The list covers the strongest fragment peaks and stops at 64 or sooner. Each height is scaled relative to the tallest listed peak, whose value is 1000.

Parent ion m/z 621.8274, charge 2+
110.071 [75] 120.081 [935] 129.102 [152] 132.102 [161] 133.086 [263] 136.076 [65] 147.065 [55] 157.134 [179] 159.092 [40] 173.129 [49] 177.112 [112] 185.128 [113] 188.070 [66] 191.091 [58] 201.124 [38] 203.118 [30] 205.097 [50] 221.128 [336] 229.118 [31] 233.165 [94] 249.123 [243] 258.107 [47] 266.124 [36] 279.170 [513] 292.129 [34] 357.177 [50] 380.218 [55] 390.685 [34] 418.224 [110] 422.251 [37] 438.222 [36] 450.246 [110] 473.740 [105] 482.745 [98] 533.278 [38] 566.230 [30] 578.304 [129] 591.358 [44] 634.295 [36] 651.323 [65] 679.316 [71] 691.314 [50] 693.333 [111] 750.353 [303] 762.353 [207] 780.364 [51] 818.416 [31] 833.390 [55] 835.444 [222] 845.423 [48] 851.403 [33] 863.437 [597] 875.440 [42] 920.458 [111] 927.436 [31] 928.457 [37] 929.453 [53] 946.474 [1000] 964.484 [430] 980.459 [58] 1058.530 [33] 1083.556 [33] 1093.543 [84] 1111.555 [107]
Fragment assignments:
110.071  immonium H
120.081  immonium F
132.102  y1
157.134  a2
185.128  b2
221.128  int TF-CO
249.123  int TF
266.124  int HQ
279.170  y2
380.218  y3
422.251  a5
450.246  b5
473.740  b10-H2O++
482.745  b10++
578.304  b6
693.333  b7
750.353  b8
835.444  a9
845.423  b9-H2O
863.437  b9
946.474  b10-H2O
964.484  b10
1058.530  y10
1083.556  a11
1093.543  b11-H2O
1111.555  b11
Proposed sequence: ALAGHQDGITFI (99%)
Explained intensity: 71%; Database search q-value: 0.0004; Protein match: DDB1- and CUL4-associated factor 11 (DCAF11, Q8TEB1); Protein's organism: Homo sapiens

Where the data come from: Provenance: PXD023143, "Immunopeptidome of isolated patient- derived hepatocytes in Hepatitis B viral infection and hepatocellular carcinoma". Biological source: Homo sapiens. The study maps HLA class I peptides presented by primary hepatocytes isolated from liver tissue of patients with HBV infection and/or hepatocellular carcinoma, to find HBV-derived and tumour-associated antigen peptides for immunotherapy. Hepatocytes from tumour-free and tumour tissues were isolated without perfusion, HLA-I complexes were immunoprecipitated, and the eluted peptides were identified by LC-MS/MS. Recorded for this sample: extract: HLA-I bound peptides (immunoprecipitation). The spectra come from peptides that were not subjected to protease digestion. Fragmentation: HCD; instrument: Orbitrap Fusion Lumos.